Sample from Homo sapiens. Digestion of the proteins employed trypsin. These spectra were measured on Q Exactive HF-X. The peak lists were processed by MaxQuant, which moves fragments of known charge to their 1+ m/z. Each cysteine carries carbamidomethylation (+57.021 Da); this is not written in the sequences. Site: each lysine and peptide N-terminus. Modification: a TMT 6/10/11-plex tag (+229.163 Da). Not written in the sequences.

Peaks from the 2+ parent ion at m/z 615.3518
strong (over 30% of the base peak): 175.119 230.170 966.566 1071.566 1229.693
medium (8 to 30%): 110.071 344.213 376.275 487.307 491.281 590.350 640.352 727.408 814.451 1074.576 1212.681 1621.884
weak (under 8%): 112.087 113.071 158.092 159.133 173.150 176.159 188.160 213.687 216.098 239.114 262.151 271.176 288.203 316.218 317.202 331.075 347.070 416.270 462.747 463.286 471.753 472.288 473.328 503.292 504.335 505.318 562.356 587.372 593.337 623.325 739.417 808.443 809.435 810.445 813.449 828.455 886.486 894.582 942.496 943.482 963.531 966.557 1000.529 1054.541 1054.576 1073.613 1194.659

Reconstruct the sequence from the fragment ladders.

Precursor m/z 615.3518 at 2+ works out to 1228.689 Da neutral mass.

y series, read from the C-terminus, beginning at water plus a proton (19.018):
y1 175.119: +156.101 = R
y2 288.203: +113.084 = L/I
y4 503.292: +215.089 = possibly N + T, or Q + S
y5 640.352: +137.060 = H
y6 739.417: +99.065 = V
y7 886.486: +147.069 = F
From the end of the y ladder to the whole peptide (MH+): 343.21 = N with the terminal +229.16

For the b series, read from the N-terminus and start from a proton (1.007):
b1 344.213: +343.206 = N with the terminal +229.16
b2 491.281: +147.068 = F
b3 590.350: +99.069 = V
b4 727.408: +137.058 = H
b5 828.455: +101.047 = T
b6 942.496: +114.041 = N
Subtracting water and the last b ion from MH+: 269.19 = possibly L/I + R

The matched peptide is NFVHTNLR, calculated mass 1228.688 Da. The ladders do not distinguish L from I.

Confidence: high, 99%
Annotation:
ion	m/z
immonium H	110.071
immonium R-NH3	112.087
y_1-NH3	158.092
y_1	175.119
intact tag	230.170
y_2-NH3	271.176
y_2	288.203
a_1	316.218
b_1	344.213
b_6-H2O++	462.747
a_2	463.286
b_6++	471.753
b_2	491.281
y_4	503.292
a_3	562.356
b_3	590.350
y_5-NH3	623.325
y_5	640.352
b_4	727.408
y_6	739.417
b_5-H2O	810.445
b_5	828.455
y_7	886.486
b_6	942.496
prec	1229.693